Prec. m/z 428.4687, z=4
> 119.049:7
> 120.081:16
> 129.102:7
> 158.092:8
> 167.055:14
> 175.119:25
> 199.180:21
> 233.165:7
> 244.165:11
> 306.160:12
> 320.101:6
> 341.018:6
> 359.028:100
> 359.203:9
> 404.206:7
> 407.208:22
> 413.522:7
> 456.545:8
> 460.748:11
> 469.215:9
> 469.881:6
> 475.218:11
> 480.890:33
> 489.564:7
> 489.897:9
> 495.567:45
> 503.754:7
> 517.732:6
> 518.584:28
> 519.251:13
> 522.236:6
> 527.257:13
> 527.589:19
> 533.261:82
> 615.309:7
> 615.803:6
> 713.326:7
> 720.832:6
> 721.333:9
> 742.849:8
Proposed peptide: ILTQNIQVIQDTMR + a calcium ion in place of two protons (+37.947 Da) (site open)
Chance of being right: 0.40
Could also be: none found
Measured neutral mass: 1709.846 Da
Annotated peaks: y1 = 175.119, y3 = 407.208, a2 = 199.180, y2 = 306.160, y1-NH3 = 158.092, y12(2+) = 742.849

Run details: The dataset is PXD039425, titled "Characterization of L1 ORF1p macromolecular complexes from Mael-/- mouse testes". The specimen is from Mus musculus. Sample conditions: strain: C57BL/6; material: testis extract; genotype: Mael knockout; time: 3 months of age; treatment: anti-ORF1p immunoprecipitation; rnase treatment: RNase A, T1 and I. The proteins underwent trypsin digestion. The peptide ions were fragmented by HCD; the mass spectrometer was Q Exactive.